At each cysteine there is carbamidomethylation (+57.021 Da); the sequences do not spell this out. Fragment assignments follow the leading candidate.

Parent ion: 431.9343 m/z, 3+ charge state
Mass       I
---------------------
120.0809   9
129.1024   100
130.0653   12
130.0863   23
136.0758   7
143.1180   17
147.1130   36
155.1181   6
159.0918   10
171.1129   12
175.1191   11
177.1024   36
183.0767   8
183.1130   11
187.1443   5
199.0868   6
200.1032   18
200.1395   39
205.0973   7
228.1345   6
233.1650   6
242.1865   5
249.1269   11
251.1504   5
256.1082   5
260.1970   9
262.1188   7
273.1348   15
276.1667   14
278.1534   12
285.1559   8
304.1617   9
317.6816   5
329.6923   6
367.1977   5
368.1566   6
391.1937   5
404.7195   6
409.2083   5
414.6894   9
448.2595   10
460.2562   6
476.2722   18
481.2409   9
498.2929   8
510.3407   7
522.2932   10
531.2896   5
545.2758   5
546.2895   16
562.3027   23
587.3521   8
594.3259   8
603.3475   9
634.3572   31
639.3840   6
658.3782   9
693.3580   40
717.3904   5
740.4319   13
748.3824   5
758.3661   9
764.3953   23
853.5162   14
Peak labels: y1 at 147.11, y2 at 260.20, y3^2 at 187.14, y4 at 510.34, y5 at 639.38, y6 at 740.43, y7 at 853.52, b2 at 242.19, y1-18 at 129.10, y1-17 at 130.09
Candidate: LKAQLTEHILK
Match confidence: 90%
Mods: none
Calculated monoisotopic mass: 1292.7816 Da
Mass error: -0.4 ppm
Explained intensity: 26%
Source protein: ATP synthase subunit delta (atpH, A0AA86ALX9)
Residues: 164-174
Protein's organism: Sulfurospirillum multivorans
Measured neutral mass: 1292.781 Da
Order taken from the database: L1-K2, A3-Q4

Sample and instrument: Organisms in this study: Sulfurospirillum multivorans and Sulfurospirillum cavolei NBRC 109482. Conditions of this sample: material: cells; extract: crude extract, short SDS gel cleanup. The enzyme used for digestion was trypsin. Instrument: Orbitrap Fusion, HCD.